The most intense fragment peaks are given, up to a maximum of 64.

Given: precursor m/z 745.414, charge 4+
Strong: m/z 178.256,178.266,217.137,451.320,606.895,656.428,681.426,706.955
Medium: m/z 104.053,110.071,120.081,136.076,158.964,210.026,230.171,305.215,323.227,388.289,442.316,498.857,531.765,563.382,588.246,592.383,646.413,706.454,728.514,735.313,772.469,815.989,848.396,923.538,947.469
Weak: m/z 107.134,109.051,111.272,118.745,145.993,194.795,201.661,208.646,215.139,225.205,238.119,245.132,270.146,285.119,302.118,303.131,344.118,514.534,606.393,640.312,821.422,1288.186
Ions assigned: 606.895 [y5++] | 451.320 [y1+] | 706.955 [y7++] | 656.428 [y6++] | 217.137 [a2+] | 442.316 [y2++] | 772.469 [y8++] | 563.382 [y4++] | 305.215 [intact tag] | 120.081 [imm F] | 923.538 [y11++] | 815.989 [y9++] | 498.857 [y3++] | 104.053 [imm M] | 735.313 [b7+] | 588.246 [b6+] | 947.469 [b9+] | 848.396 [b8+] | 303.131 [internal TNS] | 245.132 [b2+] | 344.118 [internal GGND] | 285.119 [internal TNS-H2O]
Suggested sequence: MLGGNDFLVSVTNSMTVSELK[TMTpro]K[TMTpro] 99%
Chemical formula: C118[13C]14H222N28[15N]4O40S2 | Calculated monoisotopic mass: 2977.6114 Da | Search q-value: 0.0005 | Protein: Ubiquitin-like protein ISG15 (Isg15, Q64339) | Order not shown by the fragments: M1-L2, G3-D6, S10-V11, T12-N13

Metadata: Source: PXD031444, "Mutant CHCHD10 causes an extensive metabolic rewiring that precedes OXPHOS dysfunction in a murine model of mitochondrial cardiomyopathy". This sample is of Mus musculus origin. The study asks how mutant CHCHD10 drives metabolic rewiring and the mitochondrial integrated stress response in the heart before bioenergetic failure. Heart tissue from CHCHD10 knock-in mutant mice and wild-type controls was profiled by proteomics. Recorded for this sample: material: heart. Enzymatic digestion was performed using trypsin. Mass spectrometer: Orbitrap Fusion Lumos. Fragmentation method: HCD.